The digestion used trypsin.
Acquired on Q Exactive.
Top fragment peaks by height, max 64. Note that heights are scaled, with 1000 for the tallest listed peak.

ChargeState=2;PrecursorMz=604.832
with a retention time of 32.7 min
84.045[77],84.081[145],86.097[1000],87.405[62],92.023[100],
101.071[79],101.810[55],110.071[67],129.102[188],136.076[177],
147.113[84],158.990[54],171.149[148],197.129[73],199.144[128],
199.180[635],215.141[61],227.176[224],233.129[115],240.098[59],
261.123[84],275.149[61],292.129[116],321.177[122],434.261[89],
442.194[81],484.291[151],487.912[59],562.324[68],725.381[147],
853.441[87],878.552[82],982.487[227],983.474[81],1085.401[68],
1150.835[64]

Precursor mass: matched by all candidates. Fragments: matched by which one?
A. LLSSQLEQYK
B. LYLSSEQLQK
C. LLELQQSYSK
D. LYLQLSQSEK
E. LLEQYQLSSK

Choice E (LLEQYQLSSK).

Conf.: near certain
Interpreted peaks:
* 84.045 = imm(E-H2O)
* 84.081 = imm(K-NH3)
* 86.097 = imm(L/I)
* 101.071 = imm(Q)
* 129.102 = y1-H2O
* 136.076 = imm(Y)
* 147.113 = y1
* 199.180 = a2
* 227.176 = b2
* 292.129 = QY internal
* 321.177 = y3
* 434.261 = y4
* 562.324 = y5
* 725.381 = y6
* 853.441 = y7
* 982.487 = y8